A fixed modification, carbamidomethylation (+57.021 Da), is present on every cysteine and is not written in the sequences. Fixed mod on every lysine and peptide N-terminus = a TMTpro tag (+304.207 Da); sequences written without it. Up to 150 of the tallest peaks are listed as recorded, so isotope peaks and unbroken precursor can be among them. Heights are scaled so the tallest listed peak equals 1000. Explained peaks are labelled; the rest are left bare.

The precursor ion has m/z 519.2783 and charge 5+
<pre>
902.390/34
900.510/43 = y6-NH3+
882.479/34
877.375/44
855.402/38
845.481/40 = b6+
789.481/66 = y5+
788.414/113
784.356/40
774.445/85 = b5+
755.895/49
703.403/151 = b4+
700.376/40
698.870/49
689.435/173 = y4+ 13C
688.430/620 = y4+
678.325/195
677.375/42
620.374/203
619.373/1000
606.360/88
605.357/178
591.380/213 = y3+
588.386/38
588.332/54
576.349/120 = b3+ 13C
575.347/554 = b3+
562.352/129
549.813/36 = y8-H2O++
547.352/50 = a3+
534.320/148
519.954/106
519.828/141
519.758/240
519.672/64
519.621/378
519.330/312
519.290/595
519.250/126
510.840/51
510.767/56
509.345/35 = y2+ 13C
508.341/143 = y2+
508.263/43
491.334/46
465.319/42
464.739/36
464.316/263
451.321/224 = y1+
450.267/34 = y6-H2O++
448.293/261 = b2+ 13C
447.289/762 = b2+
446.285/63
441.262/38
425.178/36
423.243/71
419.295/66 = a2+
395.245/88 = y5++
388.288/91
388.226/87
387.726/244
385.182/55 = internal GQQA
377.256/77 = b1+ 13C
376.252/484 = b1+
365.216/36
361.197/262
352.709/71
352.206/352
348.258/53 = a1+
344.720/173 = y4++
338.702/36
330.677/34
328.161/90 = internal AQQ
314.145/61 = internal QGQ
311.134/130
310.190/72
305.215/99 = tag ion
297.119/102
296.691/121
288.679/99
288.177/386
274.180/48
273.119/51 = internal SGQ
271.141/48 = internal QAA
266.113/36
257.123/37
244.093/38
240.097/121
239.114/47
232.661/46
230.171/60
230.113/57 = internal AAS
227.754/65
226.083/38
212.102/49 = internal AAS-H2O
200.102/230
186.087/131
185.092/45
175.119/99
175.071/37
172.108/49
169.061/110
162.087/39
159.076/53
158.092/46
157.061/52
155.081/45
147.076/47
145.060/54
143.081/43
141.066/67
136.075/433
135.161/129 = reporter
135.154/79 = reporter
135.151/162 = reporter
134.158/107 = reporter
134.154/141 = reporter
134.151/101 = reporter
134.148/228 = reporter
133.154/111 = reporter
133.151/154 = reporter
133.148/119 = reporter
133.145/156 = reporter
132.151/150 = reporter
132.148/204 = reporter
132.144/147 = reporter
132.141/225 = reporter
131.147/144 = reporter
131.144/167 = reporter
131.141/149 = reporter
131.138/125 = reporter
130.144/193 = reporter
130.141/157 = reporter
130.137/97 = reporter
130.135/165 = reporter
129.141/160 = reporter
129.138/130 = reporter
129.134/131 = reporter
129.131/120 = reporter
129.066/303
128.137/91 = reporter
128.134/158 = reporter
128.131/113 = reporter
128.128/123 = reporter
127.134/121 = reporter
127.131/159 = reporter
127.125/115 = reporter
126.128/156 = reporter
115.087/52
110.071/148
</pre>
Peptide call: AAQQAASSSGQGQQAQTPT(-18.01)GK [fairly confident]
PTMs: dehydration on T19
Error: +0.1 ppm
Matched intensity: 50%
Backbone bonds with an ion: 11 of 20
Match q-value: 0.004
Protein match: Casein kinase I isoform alpha (CSNK1A1, P48729)
Position in protein: 305-325
Measured neutral mass: 2591.355 Da
Stretches of unproven order: S7-Q16

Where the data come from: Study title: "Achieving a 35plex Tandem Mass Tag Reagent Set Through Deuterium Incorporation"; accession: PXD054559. The sample was taken from Homo sapiens. Protein cleavage by trypsin. Fragmentation: HCD.